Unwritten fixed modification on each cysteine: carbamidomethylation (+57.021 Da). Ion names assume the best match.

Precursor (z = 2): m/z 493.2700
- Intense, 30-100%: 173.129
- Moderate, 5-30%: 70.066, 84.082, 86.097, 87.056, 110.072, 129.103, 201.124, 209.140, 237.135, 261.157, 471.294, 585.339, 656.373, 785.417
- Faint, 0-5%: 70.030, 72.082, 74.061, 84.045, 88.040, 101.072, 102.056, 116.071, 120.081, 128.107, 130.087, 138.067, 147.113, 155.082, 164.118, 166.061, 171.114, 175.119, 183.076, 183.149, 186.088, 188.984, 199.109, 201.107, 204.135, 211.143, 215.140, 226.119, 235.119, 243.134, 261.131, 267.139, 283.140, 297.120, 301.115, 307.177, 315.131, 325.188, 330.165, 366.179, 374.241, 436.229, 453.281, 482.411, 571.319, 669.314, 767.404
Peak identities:
173.13 a2
471.29 y5
86.10 imm. L/I
201.12 b2
785.42 y8
261.16 y3
656.37 y7
129.10 y1-H2O
70.07 imm. P
87.06 imm. N
84.08 imm. K-NH3
585.34 y6
147.11 y1
767.40 y8-H2O
297.12 internal-EAN-H2O
102.06 imm. E
84.05 imm. E-H2O
374.24 y4
183.15 internal-PL-CO
130.09 y1-NH3
315.13 internal-EAN
204.14 y2
330.17 b3
186.09 internal-AN
325.19 internal-NPL
211.14 internal-PL
215.14 internal-LE-CO
171.11 internal-LG
283.14 internal-ANP
243.13 internal-LE
Candidate peptides:
#1 SLEANPLGGK	very high, 99%
Modifications: none | Backbone bonds with an ion: 8 of 9 | Neutral mass: 984.525 Da | Residues the ladder does not order: S1-L2

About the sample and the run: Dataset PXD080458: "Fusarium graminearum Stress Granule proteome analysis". This one is from Fusarium graminearum. Digestion: trypsin. Tandem mass spectra were obtained on Q Exactive.